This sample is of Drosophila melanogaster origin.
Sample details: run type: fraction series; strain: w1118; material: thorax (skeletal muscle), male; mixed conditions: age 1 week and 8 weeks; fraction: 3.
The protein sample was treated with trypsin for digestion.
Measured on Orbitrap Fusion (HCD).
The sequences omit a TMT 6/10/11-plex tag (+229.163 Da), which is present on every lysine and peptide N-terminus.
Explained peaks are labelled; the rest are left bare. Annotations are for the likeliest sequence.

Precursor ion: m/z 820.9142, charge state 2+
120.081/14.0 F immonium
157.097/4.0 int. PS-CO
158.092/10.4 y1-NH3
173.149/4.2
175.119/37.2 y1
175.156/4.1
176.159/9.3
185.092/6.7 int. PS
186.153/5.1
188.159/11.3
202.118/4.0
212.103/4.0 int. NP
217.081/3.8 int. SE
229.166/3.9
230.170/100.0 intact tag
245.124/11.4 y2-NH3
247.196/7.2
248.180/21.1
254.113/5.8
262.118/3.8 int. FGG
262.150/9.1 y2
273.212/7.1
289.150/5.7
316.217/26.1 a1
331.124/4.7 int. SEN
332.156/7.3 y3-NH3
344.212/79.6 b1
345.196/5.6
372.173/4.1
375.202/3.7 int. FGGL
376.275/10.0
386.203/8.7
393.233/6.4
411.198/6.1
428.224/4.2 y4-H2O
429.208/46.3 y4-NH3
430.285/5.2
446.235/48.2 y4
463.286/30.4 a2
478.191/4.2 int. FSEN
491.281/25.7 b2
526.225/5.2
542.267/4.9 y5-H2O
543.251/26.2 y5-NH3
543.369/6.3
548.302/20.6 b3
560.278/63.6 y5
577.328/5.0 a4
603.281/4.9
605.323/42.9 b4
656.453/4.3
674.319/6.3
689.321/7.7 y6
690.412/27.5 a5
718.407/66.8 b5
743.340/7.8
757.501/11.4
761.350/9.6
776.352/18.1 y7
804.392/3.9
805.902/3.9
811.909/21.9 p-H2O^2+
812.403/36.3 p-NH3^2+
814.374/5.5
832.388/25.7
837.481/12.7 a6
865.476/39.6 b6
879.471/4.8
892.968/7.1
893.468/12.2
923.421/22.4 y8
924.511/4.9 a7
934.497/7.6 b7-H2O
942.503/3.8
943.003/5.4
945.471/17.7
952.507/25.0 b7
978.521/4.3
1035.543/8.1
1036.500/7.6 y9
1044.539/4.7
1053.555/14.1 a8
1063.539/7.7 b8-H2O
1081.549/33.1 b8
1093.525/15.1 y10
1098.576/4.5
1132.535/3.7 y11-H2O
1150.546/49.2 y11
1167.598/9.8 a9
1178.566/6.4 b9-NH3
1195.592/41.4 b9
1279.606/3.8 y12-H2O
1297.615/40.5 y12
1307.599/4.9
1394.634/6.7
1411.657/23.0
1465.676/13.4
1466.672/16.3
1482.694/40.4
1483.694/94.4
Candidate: NFGGLFSENPSSR
Confidence in the match: very strong
Calculated monoisotopic mass: 1639.8157 Da
Cleavages seen: 11 of 12
Precursor neutral mass: 1639.814 Da
Order not fixed by the main ion series: P10-S11